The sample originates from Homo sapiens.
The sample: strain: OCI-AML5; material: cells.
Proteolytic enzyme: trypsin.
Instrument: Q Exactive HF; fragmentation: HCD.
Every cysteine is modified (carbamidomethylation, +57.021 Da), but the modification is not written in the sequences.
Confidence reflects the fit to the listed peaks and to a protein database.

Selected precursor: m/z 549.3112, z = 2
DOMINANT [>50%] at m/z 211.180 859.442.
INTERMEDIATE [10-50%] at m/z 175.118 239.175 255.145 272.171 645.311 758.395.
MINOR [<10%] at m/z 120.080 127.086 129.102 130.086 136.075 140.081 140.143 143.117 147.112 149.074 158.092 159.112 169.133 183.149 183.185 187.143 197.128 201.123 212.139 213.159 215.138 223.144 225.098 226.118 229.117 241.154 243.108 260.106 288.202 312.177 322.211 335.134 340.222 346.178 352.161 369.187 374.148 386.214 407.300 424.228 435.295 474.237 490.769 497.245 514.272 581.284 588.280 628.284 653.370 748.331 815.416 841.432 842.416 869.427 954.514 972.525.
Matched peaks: y1 +R at 175.118 | y2 +P at 272.171 | y3 +N at 386.214 | y4 +Q at 514.272 | y5 +M at 645.311 | y6 +I at 758.395 | y7 +T at 859.442 | y8 +I at 972.525 | b2 +[+26.0157]-VI at 239.175 | b3 +T at 340.222 | y1-17 at 158.092 | y2-17 at 255.145 | y3-17 at 369.187 | y4-17 at 497.245 | y5-17 at 628.284 | y7-18 at 841.432 | y7-17 at 842.416 | y8-18 at 954.514 | b3-18 at 322.211 | b4-18 at 435.295 | a2 at 211.180 | IT-28 internal at 187.143 | IT-18 internal at 197.128 | IT internal at 215.138 | QN internal at 243.108 | MQ internal at 260.106 | TIM internal at 346.178 | MQN internal at 374.148 | TIMQ internal at 474.237
Match: [+26.0157]-VITIMQNPR (0.80)
Observed mass: 1096.608 Da